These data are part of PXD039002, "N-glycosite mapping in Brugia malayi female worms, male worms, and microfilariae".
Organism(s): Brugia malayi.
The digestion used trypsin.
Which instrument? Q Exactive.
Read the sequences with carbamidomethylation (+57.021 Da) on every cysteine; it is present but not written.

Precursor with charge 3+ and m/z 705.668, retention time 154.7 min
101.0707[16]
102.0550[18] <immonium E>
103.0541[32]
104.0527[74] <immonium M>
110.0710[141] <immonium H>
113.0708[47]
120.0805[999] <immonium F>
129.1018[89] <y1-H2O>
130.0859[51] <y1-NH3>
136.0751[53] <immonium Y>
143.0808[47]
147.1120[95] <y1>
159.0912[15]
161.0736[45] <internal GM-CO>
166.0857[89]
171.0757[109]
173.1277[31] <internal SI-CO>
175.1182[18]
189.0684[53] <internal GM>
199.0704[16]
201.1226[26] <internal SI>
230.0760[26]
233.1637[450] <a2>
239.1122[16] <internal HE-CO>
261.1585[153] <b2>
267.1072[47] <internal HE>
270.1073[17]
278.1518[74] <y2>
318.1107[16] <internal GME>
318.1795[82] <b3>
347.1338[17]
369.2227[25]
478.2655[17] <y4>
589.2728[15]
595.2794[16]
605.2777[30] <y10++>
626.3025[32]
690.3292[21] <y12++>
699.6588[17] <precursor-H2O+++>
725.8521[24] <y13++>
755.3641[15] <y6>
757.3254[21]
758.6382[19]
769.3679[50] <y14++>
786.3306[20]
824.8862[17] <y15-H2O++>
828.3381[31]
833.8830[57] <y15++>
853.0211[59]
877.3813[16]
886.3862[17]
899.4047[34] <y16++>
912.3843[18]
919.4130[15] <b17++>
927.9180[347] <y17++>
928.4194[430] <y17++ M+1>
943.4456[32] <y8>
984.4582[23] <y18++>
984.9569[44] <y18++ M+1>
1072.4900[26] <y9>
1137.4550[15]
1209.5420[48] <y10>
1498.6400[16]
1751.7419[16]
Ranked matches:
1. FLGMESAGIHESTYNSIMK 0.99
Mods: none; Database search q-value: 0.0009; Precursor neutral mass: 2113.982 Da; Cleavage: one end was not made by the enzyme